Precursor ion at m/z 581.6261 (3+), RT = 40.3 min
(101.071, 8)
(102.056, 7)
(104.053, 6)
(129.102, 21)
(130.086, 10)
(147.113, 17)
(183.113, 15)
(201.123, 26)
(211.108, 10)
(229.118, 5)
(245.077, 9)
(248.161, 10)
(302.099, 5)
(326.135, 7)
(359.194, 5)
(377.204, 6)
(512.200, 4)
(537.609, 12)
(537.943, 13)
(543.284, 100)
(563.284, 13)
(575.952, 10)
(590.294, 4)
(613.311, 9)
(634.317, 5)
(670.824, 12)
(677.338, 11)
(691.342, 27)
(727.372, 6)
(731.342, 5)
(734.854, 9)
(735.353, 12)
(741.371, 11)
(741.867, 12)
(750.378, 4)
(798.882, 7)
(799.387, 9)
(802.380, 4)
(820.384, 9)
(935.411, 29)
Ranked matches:
1) DPARECAQRIAEQQK (prob. 60%)
Marked peaks:
101.07	Imm-Q
102.06	Imm-E
129.10	y1-H2O
130.09	y1-NH3
147.11	y1
543.28	y14^3
575.95	precursor-NH3^3
670.82	b12^2
734.85	b13^2
735.35	b13^2 13C
798.88	b14^2
799.39	b14^2 13C
Probable co-eluting peptide: EVDEGAWETK, charge 2, m/z 582.27; its peaks: b2 229.12, y2 248.16, y3 377.20, y4 563.28, y5 634.32, y6 691.34, y7 820.38, y8 935.41

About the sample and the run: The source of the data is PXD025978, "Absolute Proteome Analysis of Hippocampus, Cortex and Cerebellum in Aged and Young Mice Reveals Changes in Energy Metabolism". This one is from Mus musculus. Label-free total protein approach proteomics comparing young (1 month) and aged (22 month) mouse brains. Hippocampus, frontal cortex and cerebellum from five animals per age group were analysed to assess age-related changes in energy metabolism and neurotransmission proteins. Sample conditions: strain: C57BL/10J; extract: SDS lysate, MED FASP LysC and trypsin digest. The protease used was trypsin. Fragmentation was carried out by HCD, with Q Exactive HF as the instrument.